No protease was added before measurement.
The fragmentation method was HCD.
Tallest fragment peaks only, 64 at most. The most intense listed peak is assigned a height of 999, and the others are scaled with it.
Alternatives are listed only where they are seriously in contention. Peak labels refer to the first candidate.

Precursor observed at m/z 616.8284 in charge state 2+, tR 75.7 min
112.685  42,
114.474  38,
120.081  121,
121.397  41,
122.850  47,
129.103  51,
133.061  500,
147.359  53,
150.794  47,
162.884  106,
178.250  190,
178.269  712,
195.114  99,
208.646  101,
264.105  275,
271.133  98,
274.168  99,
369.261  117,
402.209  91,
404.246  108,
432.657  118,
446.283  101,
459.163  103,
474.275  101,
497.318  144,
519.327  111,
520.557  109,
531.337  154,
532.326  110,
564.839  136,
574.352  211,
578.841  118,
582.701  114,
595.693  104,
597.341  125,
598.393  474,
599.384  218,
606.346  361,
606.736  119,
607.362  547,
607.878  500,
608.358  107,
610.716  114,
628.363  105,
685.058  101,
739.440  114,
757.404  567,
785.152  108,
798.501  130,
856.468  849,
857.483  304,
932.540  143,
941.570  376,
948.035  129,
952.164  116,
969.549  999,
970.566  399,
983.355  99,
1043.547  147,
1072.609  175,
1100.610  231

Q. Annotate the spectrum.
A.
133.061	y1
264.105	y2
369.261	b3
497.318	b4
628.363	b5
757.404	b6
856.468	b7
969.549	b8
1100.610	b9
1072.609	a9

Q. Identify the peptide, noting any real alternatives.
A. RLVQMEVLMN
How sure: 99%